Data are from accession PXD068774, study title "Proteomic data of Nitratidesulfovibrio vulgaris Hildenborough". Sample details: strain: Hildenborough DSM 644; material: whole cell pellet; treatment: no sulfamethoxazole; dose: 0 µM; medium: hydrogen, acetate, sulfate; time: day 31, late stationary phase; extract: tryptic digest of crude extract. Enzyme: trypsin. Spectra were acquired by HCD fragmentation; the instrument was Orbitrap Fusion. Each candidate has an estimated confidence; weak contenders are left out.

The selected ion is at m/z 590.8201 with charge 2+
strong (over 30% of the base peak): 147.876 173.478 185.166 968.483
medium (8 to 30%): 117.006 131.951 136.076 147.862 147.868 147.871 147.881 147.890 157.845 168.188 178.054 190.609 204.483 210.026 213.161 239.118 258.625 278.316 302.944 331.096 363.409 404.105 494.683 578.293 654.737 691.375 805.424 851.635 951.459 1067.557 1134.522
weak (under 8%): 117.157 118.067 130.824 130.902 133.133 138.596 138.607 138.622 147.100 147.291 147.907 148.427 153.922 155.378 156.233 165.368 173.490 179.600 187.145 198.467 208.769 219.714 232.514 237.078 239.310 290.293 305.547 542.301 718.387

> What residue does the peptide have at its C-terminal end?
It is arginine (R).

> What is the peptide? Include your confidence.
LVYNLNTTSR
Posterior probability: 99%

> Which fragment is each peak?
{"968.483": "y8+", "185.166": "a2+", "578.293": "y5+", "691.375": "y6+", "213.161": "b2+", "805.424": "y7+", "136.076": "immonium Y", "1067.557": "y9+", "951.459": "y8-NH3+"}

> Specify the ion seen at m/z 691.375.
m/z 691.375 = y6+; the last 6 residues (LNTTSR), charge 1+.

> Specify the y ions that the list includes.
y5, y6, y7, y8 and y9.

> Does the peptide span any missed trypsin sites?
Count: 0.

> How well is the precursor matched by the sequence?
A theoretical m/z of 590.8197 puts the error at +0.7 ppm.